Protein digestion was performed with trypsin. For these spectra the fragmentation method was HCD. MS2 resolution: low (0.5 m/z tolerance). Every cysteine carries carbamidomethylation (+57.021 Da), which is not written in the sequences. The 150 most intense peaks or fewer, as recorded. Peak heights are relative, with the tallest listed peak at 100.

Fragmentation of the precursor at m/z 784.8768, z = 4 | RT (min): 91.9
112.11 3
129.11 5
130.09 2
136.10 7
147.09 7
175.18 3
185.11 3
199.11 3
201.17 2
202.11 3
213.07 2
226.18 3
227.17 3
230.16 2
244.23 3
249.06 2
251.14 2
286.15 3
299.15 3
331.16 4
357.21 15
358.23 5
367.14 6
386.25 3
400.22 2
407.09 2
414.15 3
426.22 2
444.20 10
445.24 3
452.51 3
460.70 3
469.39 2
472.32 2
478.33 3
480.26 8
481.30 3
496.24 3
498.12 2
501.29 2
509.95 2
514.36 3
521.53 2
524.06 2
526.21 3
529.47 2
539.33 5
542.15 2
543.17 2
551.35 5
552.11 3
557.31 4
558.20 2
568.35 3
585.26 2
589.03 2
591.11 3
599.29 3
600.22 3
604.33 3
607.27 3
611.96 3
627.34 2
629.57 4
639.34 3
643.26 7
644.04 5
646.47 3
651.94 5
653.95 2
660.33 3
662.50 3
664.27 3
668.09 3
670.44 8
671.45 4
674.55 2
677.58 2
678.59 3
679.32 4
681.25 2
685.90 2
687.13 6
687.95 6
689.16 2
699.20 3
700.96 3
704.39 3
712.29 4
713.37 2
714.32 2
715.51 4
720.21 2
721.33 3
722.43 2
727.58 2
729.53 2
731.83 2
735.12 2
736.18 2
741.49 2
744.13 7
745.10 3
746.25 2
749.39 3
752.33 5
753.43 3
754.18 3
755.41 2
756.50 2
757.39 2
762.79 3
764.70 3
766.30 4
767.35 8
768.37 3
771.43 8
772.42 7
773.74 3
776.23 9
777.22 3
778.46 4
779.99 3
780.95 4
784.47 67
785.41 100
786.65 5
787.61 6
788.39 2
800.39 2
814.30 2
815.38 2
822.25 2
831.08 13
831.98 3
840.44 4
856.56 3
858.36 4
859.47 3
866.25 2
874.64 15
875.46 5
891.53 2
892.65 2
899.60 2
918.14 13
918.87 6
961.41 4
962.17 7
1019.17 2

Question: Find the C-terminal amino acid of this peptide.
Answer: Lysine, i.e. K.

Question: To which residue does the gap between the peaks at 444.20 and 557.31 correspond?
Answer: Subtraction gives 113.11, which matches the residue mass of leucine or isoleucine (L/I) (113.08).

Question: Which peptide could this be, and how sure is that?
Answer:
1) TQHLYQSNENSSSSSICKDNADLLSPLK 99%

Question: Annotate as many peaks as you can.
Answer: y_1-H2O = 129.11, Y immonium = 136.10, y_1 = 147.09, a_2 = 202.11, b_2-NH3 = 213.07, b_2 = 230.16, y_3 = 357.21, y_3 isotope = 358.23, b_3 = 367.14, y_4-H2O = 426.22, y_4 = 444.20, y_4 isotope = 445.24, b_4 = 480.26, b_4 isotope = 481.30, y_5 = 557.31, b_5 = 643.26, b_11^2 = 651.94, y_6 = 670.44, b_6 = 771.43, y_14^2 = 787.61, y_15^2 = 831.08, y_8 = 856.56, b_7 = 858.36, b_7 isotope = 859.47, y_16^2 = 874.64, y_17^2 = 918.14, y_18^2 = 961.41

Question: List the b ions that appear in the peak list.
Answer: b2, b3, b4, b5, b6, b7 and b11.

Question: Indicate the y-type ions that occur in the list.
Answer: y1, y3, y4, y5, y6, y8, y14, y15, y16, y17 and y18.

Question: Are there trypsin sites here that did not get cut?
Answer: The enzyme failed to cut after K18, giving a count of 1.

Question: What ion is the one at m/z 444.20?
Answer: You are looking at y_4 at m/z 444.20, which corresponds to the last 4 residues (SPLK), charge 1+.